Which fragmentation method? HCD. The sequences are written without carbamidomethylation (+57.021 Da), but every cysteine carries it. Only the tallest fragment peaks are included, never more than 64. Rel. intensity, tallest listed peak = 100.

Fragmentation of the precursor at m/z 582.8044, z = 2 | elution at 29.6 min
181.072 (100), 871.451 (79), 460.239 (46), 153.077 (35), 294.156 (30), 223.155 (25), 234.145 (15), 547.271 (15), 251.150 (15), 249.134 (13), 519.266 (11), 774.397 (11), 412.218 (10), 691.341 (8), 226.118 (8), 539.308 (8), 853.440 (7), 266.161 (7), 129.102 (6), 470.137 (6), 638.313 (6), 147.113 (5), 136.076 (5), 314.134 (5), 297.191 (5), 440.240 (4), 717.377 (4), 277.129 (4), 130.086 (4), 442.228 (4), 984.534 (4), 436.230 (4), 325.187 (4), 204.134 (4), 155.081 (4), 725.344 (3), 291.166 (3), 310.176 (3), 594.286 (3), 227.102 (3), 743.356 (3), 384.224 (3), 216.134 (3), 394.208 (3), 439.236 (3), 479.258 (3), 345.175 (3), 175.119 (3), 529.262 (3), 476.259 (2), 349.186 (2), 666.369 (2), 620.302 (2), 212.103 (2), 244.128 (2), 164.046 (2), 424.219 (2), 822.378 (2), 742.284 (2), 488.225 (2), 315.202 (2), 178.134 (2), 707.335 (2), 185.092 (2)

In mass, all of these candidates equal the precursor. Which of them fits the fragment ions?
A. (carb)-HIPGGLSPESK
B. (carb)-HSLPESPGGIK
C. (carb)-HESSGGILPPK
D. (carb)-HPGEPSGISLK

Option A. A count of matched b and y ions gives 11 for A, 3 for B, 3 for C and 3 for D.

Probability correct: 0.99
Peak assignments:
- 129.10: y1-H2O
- 130.09: y1-NH3
- 147.11: y1
- 153.08: a1
- 155.08: internal PG
- 181.07: b1
- 185.09: internal SP
- 212.10: internal PGG
- 216.13: y2-H2O
- 227.10: internal PE
- 234.15: y2
- 266.16: a2
- 294.16: b2
- 314.13: internal SPE
- 325.19: internal IPGG
- 345.18: y3-H2O
- 412.22: internal PGGLS
- 436.23: y9²⁺
- 442.23: y4-H2O
- 460.24: y4
- 529.26: y5-H2O
- 547.27: y5
- 717.38: y7
- 774.40: y8
- 853.44: y9-H2O
- 871.45: y9
- 984.53: y10